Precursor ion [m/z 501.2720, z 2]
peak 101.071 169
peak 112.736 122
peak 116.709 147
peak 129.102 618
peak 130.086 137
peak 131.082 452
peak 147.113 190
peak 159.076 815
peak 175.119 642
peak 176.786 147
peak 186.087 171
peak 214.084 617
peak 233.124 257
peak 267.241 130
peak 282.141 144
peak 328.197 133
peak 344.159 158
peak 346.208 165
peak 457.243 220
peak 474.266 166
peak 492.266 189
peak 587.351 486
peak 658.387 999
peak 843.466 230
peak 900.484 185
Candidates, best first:
1) TGGQALQQAK - very high
Monoisotopic mass: 1000.5302 Da
Bonds covered: 7 of 9
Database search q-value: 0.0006
Neutral mass: 1000.529 Da
Specificity: one end was not made by the enzyme
Annotation: 101.071 [imm(Q)]; 129.102 [y(1)-H2O]; 130.086 [y(1)-NH3]; 131.082 [a(2)]; 147.113 [y(1)]; 159.076 [b(2)]; 186.087 [int. GQ]; 328.197 [y(3)-H2O]; 344.159 [b(4)]; 346.208 [y(3)]; 457.243 [y(4)-NH3]; 474.266 [y(4)]; 492.266 [prec-H2O^2]; 587.351 [y(5)]; 658.387 [y(6)]; 843.466 [y(8)]; 900.484 [y(9)]

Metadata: The digest was prepared with trypsin. The instrument was Q Exactive HF.